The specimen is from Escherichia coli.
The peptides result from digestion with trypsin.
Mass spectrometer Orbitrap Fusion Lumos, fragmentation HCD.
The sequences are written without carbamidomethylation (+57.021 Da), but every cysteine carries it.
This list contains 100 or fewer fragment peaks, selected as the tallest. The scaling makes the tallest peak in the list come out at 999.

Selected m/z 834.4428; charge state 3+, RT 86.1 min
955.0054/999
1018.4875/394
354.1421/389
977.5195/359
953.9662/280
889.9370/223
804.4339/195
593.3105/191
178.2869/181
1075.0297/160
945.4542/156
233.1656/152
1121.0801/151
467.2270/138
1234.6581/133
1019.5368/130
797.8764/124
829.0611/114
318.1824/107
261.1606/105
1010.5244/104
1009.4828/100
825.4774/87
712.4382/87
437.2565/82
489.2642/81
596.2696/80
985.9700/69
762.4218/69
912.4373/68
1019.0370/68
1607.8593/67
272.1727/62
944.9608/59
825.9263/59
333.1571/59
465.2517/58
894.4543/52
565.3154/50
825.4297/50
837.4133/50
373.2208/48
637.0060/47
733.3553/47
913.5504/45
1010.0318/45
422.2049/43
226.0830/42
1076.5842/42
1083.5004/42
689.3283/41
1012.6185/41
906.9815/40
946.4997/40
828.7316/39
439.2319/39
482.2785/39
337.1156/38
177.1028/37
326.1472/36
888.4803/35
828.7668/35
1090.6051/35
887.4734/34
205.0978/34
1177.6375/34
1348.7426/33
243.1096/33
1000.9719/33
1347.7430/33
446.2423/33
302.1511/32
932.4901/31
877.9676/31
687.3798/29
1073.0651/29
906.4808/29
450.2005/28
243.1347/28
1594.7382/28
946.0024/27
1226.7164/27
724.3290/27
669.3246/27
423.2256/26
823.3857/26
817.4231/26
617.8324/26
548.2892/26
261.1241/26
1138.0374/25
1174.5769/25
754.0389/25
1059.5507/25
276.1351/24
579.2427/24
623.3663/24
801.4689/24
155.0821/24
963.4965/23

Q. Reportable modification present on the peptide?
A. Modifications to report: none.

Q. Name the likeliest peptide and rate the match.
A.
  FLGFQPGFPYLGSLPEQLHTPR | secure

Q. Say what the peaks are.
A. y(17) 2+ 955.01; y(8) 977.52; y(14) 2+ 804.43; b(5) 593.31; a(2) 233.17; y(20) 2+ 1121.08; y(11) 1234.66; y(18) 2+ M+1 1019.54; b(3) 318.18; b(2) 261.16; y(18)-NH3 2+ 1010.52; a(4) 437.26; y(8) 2+ 489.26; y(18) 2+ 1019.04; y(14) 1607.86; y(2) 272.17; GFQ internal 333.16; b(4) 465.25; b(8) 894.45; a(5) 565.32; y(3) 373.22; y(18)-H2O 2+ 1010.03; y(16) 2+ M+1 906.98; y(17)-NH3 2+ 946.50; GF-CO internal 177.10; precursor-NH3 3+ 828.77; y(9) 1090.61; GF internal 205.10; y(10) 1177.64; y(12) M+1 1348.74; y(12) 1347.74; LGFQ internal 446.24; PGF internal 302.15; y(15) 2+ 877.97; y(16) 2+ 906.48; y(17)-H2O 2+ 946.00; y(11) 2+ 617.83; PY internal 261.12; FQ internal 276.14; y(5) 623.37; PG internal 155.08

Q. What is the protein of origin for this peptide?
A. 5-oxoprolinase subunit B (pxpB, P0AAV5), residues 129 to 150.

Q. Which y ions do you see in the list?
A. y2, y3, y5, y8, y9, y10, y11, y12, y14, y15, y16, y17, y18 and y20.

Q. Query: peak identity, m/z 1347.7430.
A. Identity of m/z 1347.7430: y(12) - the last 12 residues (LGSLPEQLHTPR), charge 1+.